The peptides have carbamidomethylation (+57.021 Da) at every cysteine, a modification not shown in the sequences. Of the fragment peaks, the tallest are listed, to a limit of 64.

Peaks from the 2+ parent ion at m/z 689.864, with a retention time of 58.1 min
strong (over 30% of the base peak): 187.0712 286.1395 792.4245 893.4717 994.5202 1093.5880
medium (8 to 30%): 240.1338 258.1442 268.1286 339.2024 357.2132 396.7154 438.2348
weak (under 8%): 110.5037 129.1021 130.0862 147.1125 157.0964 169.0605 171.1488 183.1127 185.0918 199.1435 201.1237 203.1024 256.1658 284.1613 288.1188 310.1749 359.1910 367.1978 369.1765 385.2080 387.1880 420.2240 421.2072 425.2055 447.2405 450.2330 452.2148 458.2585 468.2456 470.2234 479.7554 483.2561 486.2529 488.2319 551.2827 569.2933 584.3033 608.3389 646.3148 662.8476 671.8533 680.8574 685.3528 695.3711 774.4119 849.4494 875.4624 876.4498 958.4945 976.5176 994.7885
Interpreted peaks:
| m/z | ion |
|---|---|
| 147.11 | y1+ |
| 310.17 | y2+ |
| 438.23 | y3+ |
| 608.34 | y5+ |
| 695.37 | y6+ |
| 792.42 | y7+ |
| 396.72 | y7++ |
| 893.47 | y8+ |
| 447.24 | y8++ |
| 994.52 | y9+ |
| 1093.59 | y10+ |
| 187.07 | b2+ |
| 286.14 | b3+ |
| 385.21 | b4+ |
| 486.25 | b5+ |
| 129.10 | y1-H2O+ |
| 130.09 | y1-NH3+ |
| 420.22 | y3-H2O+ |
| 421.21 | y3-NH3+ |
| 774.41 | y7-H2O+ |
| 875.46 | y8-H2O+ |
| 876.45 | y8-NH3+ |
| 976.52 | y9-H2O+ |
| 169.06 | b2-H2O+ |
| 268.13 | b3-H2O+ |
| 367.20 | b4-H2O+ |
| 468.25 | b5-H2O+ |
| 569.29 | b6-H2O+ |
| 258.14 | a3+ |
| 357.21 | a4+ |
| 458.26 | a5+ |
| 680.86 | p-H2O++ |
| 157.10 | internal-GV |
| 171.15 | internal-VV-CO |
| 183.11 | internal-VT-H2O |
| 185.09 | internal-PS |
| 199.14 | internal-VV |
| 201.12 | internal-VT |
| 203.10 | internal-TT |
| 256.17 | internal-GVV |
| 387.19 | internal-TTPS |
| 483.26 | internal-PSGLQ |
| 646.31 | internal-PSGLQY |
Plausible peptides:
- EGVVTTPSGLQYK, near certain, 99%
Mods: none | Molecular formula: C61H99N15O21 | Monoisotopic mass: 1377.7140 Da | Share of listed intensity explained: 85% | Measured neutral mass: 1377.713 Da | Residues the ladder does not order: E1-G2, G9-L10

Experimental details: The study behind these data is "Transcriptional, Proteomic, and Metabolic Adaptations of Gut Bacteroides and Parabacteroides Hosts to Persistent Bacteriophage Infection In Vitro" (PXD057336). Digested with trypsin. Mass spectrometer Orbitrap Exploris 480, fragmentation HCD.